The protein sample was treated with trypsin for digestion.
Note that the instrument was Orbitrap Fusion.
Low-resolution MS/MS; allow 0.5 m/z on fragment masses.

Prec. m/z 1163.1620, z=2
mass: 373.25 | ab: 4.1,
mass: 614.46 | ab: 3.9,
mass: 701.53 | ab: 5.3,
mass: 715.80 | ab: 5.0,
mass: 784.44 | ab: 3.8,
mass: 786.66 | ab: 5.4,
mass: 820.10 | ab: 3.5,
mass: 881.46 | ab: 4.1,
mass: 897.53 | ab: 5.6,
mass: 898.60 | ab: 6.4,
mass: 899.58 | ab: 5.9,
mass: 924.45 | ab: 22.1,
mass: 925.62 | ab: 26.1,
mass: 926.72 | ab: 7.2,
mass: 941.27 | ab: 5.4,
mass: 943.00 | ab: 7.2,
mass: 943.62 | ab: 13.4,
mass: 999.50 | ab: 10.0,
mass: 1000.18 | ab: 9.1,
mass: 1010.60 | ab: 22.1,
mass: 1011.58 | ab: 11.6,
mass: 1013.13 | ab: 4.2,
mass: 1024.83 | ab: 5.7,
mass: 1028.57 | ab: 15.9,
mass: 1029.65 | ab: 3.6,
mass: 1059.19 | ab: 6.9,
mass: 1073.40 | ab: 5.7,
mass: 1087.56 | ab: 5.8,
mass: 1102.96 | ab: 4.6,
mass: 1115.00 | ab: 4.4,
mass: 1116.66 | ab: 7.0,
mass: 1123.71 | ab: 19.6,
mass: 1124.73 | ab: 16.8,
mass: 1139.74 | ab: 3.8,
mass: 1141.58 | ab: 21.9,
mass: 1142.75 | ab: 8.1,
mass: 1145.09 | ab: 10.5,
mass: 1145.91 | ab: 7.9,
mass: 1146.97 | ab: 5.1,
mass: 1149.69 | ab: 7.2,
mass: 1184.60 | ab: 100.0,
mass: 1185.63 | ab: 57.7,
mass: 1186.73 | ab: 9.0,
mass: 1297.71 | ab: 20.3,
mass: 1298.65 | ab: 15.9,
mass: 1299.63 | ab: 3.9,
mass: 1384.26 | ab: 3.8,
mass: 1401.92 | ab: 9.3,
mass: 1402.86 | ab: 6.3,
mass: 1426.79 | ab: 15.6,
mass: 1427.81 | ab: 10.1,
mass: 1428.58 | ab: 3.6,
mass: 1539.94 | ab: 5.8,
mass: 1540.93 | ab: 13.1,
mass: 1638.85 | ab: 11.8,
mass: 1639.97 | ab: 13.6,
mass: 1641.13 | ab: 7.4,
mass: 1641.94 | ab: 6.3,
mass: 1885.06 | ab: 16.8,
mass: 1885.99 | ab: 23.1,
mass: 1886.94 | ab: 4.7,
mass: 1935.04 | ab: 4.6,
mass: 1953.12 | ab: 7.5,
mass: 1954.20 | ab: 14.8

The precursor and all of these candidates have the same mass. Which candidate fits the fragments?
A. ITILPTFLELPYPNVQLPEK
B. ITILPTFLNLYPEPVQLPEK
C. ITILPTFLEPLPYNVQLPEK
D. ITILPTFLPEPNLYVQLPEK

Select A (ITILPTFLELPYPNVQLPEK). The counts of b and y ions that match are 17 for A, 11 for B, 13 for C and 10 for D.

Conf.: near certain, 99%
Fragment assignments: 373.25 = y3+ | 614.46 = y5+ | 786.66 = b7+ | 881.46 = b8-H2O+ | 899.58 = b8+ | 924.45 = y8+ | 943.00 = y16++ | 999.50 = y17++ | 1010.60 = b9-H2O+ | 1011.58 = b9-H2O+ isotope | 1028.57 = b9+ | 1029.65 = b9+ isotope | 1087.56 = y9+ | 1123.71 = b10-H2O+ | 1124.73 = b10-H2O+ isotope | 1141.58 = b10+ | 1142.75 = b10+ isotope | 1184.60 = y10+ | 1185.63 = y10+ isotope | 1297.71 = y11+ | 1298.65 = y11+ isotope | 1401.92 = b12+ | 1402.86 = b12+ isotope | 1426.79 = y12+ | 1427.81 = y12+ isotope | 1539.94 = y13+ | 1885.06 = y16+ | 1885.99 = y16+ isotope | 1935.04 = b17-H2O+ | 1953.12 = b17+